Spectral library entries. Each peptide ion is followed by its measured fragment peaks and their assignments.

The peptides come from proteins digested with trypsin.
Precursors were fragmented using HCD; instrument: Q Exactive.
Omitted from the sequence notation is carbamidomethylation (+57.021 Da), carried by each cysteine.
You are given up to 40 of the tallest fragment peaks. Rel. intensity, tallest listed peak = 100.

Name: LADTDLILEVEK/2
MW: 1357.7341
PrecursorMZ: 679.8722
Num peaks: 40
101.071 17
102.055 16 E immonium
120.081 99
129.102 37 y1-H2O
130.086 21 y1-NH3
136.075 30
143.117 23
147.112 33 y1
155.081 13
157.133 100 a2
159.091 36
173.128 19
175.118 43
185.128 69 b2
201.122 30 int(DL-CO)
217.081 13 int(DT)
229.117 13 int(DL)
258.143 34 y2-H2O
286.138 34
288.202 20
300.153 29 b3
375.222 13 y3
504.265 19 y4
516.227 14 b5
617.348 45 y5
730.434 31 y6
768.891 13
804.947 15
826.403 16
831.452 27
832.467 15
843.520 18 y7
926.451 13
926.960 19
958.540 23 y8
959.530 13
960.471 14
1059.597 16 y9
1174.613 51 y10
1245.661 17 y11
Certainty: confident, 99%

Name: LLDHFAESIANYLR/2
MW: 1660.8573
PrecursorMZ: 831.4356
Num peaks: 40
120.080 40 F immonium
136.075 36 Y immonium
157.133 12
175.118 30 y1
183.148 14
199.180 35 a2
227.175 14 b2
253.092 19 int(DH)
318.180 29
337.164 13
374.211 12
447.216 13
451.264 32 y3
461.244 23 b4-H2O
479.259 32 b4
565.304 12 y4
576.273 14
598.335 23 a5
626.327 37 b5
636.343 20 y5
660.835 51 y11 2+
673.322 48
697.366 17 b6
718.348 40 y12 2+
749.422 12 y6
774.386 18
775.395 20
822.429 28 prec-H2O 2+
826.404 19 b7
836.464 32 y7
886.477 14
903.423 13
918.471 42
965.499 37 y8
975.981 16
1018.446 16
1019.459 17
1032.530 18
1036.537 100 y9
1183.606 78 y10
Certainty: confident, 99%

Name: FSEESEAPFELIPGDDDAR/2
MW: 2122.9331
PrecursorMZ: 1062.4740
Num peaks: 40
149.406 3
175.118 3 y1
217.079 2 int(SE)
229.117 3
244.164 4
246.155 9 y2
288.117 3 int(SEA)
294.180 3
328.112 2 int(SEE-H2O)
346.124 5 int(SEE)
361.181 3 y3
374.170 3 int(PFE)
476.208 5 y4
487.252 7 int(PFEL)
493.190 4 b4
544.190 3
600.338 4 int(PFELI)
615.224 4
633.238 5
648.255 3 y6
691.251 3 b6-H2O
745.307 100 y7
747.303 4
762.288 7 b7-H2O
780.299 8 b7
858.390 14 y8
882.993 33
971.476 8 y9
1100.516 4 y10
1158.523 4
1248.553 3
1259.652 4
1266.549 4 b11
1344.637 51 y12
1358.728 3
1379.631 4 b12
1415.673 10 y13
1471.801 4
1544.714 3 y14
1631.751 4 y15
Certainty: confident, 99%